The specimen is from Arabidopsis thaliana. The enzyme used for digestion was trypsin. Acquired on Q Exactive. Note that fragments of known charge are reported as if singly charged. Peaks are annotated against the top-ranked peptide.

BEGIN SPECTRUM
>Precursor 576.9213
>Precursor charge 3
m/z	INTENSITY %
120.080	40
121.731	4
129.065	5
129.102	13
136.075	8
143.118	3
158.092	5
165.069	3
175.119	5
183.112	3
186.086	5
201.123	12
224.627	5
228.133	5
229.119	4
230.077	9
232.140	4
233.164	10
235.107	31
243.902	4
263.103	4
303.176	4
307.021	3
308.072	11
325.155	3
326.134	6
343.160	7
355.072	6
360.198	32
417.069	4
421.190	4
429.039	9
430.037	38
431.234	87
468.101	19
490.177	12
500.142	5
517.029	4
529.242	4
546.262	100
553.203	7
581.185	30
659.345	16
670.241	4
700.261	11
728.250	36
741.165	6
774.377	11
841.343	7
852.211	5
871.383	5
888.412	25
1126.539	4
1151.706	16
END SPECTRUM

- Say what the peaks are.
  175.119 = y1; 232.140 = y2; 303.176 = y3; 360.198 = y4; 431.234 = y5; 546.262 = y6; 659.345 = y7; 774.377 = y8; 888.412 = y9; 308.072 = b2; 468.101 = b3; 581.185 = b4; 728.250 = b5; 841.343 = b6; 158.092 = y1-17; 871.383 = y9-17; 700.261 = a5; 129.065 = internal AG; 186.086 = internal GAG; 201.123 = internal DL-28; 228.133 = internal IN; 229.119 = internal DL; 230.077 = internal ND; 343.160 = internal IND; 421.190 = internal C(+57.02)LF; 120.080 = imm(F)

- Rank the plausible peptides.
  M(+15.99)C(+57.02)C(+57.02)LFINDLDAGAGR [99%]